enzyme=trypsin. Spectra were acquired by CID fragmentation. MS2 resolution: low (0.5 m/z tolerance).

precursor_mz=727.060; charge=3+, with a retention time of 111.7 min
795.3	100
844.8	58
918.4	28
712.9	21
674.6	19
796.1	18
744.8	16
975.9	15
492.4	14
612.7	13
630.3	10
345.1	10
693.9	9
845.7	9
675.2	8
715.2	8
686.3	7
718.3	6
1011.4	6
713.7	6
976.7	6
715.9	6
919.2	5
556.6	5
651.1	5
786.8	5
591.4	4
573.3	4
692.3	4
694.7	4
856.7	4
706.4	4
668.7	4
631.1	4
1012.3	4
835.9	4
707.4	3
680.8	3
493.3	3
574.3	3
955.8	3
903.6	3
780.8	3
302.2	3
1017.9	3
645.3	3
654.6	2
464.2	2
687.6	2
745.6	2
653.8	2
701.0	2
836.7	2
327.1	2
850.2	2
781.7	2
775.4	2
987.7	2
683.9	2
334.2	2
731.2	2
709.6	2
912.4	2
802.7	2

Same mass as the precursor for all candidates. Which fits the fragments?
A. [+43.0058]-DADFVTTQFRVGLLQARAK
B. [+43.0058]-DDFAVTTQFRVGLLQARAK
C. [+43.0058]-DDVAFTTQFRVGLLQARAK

A, [+43.0058]-DADFVTTQFRVGLLQARAK. How many b and y ions match? 19 for A, 16 for B and 14 for C.

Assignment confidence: 90%
Fragment matches:
b3-H2O 327.1
b3 345.1
b4 492.4
b4+i 493.3
b5 591.4
b10^2 or y16^3 612.7
y11^2 630.3
y18^3 674.6
y6 686.3
b6 692.3
y12^2 693.9
y13^2 744.8
y14^2 795.3
y15^2 844.8
y8 856.7
y16^2 918.4
y17^2 975.9